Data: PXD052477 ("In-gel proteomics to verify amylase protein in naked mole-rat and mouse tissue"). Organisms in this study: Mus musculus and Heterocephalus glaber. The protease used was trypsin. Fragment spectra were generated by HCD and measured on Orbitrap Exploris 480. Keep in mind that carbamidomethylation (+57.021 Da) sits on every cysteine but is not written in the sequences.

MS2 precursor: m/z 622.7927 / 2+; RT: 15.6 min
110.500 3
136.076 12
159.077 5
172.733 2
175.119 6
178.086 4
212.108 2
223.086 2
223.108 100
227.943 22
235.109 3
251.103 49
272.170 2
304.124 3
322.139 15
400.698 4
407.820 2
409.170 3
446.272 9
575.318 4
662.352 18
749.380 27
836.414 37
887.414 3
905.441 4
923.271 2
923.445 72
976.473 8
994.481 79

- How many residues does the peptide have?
  Its length is 12 residues.

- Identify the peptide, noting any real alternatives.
  SYASSSSETVAR
Certainty: high, 99%

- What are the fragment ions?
  a2 at 223.108, y10 at 994.481, y9 at 923.445, b2 at 251.103, y8 at 836.414, y7 at 749.380, y6 at 662.352, b3 at 322.139, imm. Y at 136.076, y4 at 446.272, y10-H2O at 976.473, y1 at 175.119, int. AS at 159.077, y5 at 575.318, y9-H2O at 905.441, int. YA at 235.109, b4 at 409.170

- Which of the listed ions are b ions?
  b2, b3 and b4.

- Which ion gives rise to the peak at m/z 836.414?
  m/z: 836.414 | Ion: y8 | Description: the last 8 residues (SSSETVAR), charge 1+

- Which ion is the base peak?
  The peak at m/z 223.108 belongs to a2, i.e. the first 2 residues (SY), charge 1+, minus CO.